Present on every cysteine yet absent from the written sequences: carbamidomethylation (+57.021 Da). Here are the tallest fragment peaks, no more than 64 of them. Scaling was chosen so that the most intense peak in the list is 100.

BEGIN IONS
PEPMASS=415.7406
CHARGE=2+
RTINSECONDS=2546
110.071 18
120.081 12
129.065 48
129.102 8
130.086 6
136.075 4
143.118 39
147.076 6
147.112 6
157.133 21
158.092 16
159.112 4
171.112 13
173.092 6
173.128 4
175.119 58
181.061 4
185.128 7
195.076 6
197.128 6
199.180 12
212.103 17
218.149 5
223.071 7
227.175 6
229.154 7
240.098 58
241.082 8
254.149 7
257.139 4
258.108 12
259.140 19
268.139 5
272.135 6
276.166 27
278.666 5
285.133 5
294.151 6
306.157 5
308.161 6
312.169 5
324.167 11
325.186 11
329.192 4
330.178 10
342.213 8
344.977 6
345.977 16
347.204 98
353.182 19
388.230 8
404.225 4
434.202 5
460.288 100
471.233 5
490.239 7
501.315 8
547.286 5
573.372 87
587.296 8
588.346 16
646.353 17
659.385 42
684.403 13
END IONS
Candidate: EQLLATR
Certainty: confident, 99%
Modified residues: none | Elemental formula: C35H63N11O12 | Theoretical neutral mass: 829.4658 Da | Precursor error: +1.1 ppm | Cleavages seen: 5 of 6 | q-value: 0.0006 | Protein match: Restriction endonuclease (Rv3190c, O53336) | Protein positions: 187-193
Peak assignments:
157.133  int(LA-CO)
158.092  y1-NH3
173.092  int(AT)
175.119  y1
185.128  int(LA)
199.180  int(LL-CO)
227.175  int(LL)
240.098  b2-H2O
241.082  b2-NH3
258.108  b2
259.140  y2-NH3
276.166  y2
329.192  y3-H2O
330.178  y3-NH3
342.213  y6-H2O^2+
347.204  y3
353.182  b3-H2O
460.288  y4
573.372  y5
684.403  y6-NH3
Apparently also in the isolation window: AVASLVNR, charge 2, m/z 415.25; its peaks: b2 171.112, y3 388.230, y4 501.315, y5 588.346, y6 659.385

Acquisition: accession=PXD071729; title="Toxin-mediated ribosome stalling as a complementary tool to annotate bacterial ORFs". In terms of species, the sample is from Mycobacterium tuberculosis H37Rv. The sample was digested using trypsin. For these measurements the instrument was Orbitrap Eclipse.